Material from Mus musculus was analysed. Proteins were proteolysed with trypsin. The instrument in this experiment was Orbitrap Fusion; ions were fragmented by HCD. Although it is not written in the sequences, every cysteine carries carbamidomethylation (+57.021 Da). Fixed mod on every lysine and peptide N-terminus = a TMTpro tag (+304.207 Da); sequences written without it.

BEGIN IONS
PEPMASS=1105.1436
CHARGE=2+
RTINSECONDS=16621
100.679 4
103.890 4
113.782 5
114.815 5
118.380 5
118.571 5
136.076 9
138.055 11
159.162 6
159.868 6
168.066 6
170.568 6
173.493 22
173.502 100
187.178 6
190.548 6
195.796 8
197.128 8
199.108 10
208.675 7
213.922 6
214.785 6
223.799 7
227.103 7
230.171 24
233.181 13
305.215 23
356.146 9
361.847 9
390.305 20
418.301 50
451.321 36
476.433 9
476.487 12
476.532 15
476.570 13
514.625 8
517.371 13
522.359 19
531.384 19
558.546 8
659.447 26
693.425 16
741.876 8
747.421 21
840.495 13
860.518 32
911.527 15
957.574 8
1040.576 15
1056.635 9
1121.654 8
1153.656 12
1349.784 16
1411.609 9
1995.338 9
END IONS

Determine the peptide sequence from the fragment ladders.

The 2+ precursor ion, m/z 1105.1436, has neutral mass 2208.273 Da.

y series | from C-terminus | start H2O + H+ (19.018):
y1 451.321: +432.303 = K(+304.21)
y2 522.359: +71.038 = A
y4 693.425: +171.066 = a gap (could be G + N, in either order)
y5 840.495: +147.070 = F
y6 911.527: +71.032 = A
y7 1040.576: +129.049 = E
y8 1153.656: +113.080 = L/I
y10 1349.784: +196.128 = a gap (could be P + V, in either order)
From the end of the y ladder to the whole peptide (MH+): 859.50 = an unread stretch

With a proton (1.007) as the starting point, the b ladder from the N-terminus reads:
b1 418.301: +417.294 = L/I with the terminal +304.21
b2 531.384: +113.083 = L/I
b3 659.447: +128.063 = Q
b5 860.518: +201.071 = a gap (could be N + S, in either order)
b6 957.574: +97.056 = P
b7 1056.635: +99.061 = V

Sequence with mass gaps: LLQ<201.071>PVLEAF<171.066>AK. Each L may be isoleucine.

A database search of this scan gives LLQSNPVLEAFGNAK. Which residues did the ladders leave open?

The gap of 201.071 is SN, calculated 201.075.
The gap of 171.066 is GN, calculated 171.064.
Its calculated mass is 2208.276 Da, and the precursor gives 2208.273.

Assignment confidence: high
Fragment ions: 451.321 (y1 +K); 522.359 (y2 +A); 693.425 (y4 +GN); 840.495 (y5 +F); 911.527 (y6 +A); 1040.576 (y7 +E); 1153.656 (y8 +L); 1349.784 (y10 +PV); 418.301 (b1 +L); 531.384 (b2 +L); 659.447 (b3 +Q); 860.518 (b5 +SN); 957.574 (b6 +P); 1056.635 (b7 +V); 390.305 (a1); 305.215 (cleaved tag)